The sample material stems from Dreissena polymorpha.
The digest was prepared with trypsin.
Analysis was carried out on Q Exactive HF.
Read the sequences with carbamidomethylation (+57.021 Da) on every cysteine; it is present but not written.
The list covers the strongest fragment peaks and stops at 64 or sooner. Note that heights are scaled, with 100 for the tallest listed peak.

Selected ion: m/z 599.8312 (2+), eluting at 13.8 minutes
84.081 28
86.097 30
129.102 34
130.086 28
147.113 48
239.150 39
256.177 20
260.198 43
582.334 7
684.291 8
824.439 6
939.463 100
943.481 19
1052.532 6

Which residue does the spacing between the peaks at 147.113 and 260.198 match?
The separation is 113.085, consistent with leucine or isoleucine (L/I) at residue mass 113.084.

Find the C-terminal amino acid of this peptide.
Lysine (K).

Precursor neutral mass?
Subtract 1.00728 from the m/z and multiply the result by 2: 1197.648 Da.

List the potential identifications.
1. VRPAGTNQDIK (confidence 0.99)

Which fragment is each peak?
* 84.081 = K-NH3 immonium
* 86.097 = L/I immonium
* 129.102 = y1-H2O
* 130.086 = y1-NH3
* 147.113 = y1
* 239.150 = b2-NH3
* 256.177 = b2
* 260.198 = y2
* 582.334 = b6
* 824.439 = b8
* 939.463 = b9
* 943.481 = y9

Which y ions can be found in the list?
y1, y2 and y9.